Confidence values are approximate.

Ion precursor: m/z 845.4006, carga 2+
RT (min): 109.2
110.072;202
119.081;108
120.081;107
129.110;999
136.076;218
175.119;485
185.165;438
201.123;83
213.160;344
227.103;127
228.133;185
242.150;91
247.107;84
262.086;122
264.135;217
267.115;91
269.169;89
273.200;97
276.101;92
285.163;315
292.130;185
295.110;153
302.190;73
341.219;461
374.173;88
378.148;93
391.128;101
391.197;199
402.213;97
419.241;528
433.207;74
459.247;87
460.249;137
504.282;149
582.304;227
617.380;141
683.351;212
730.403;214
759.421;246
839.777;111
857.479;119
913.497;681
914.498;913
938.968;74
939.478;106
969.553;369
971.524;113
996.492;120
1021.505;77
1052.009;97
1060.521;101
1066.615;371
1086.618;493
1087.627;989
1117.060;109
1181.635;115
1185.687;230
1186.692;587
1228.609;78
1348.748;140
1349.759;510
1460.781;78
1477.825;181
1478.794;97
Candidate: TC[+57.0215]EASGDPIPSITWR
Conf.: medium, 70%
Observed mass: 1688.787 Da
Peak labels:
- 175.119: y1
- 969.553: y8
- 759.421: y6
- 262.086: b2
- 391.128: b3

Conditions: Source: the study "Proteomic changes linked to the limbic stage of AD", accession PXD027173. The biological material was derived from Homo sapiens. Recorded for this sample: material: brain tissue, entorhinal cortex; clinical group: Alzheimer's disease (Braak stage III-IV); extract: NAS-d3 chemical acetylation, unenriched peptides (global proteome and acetylome). The protease used was trypsin. Data were collected with HCD fragmentation on Q Exactive HF.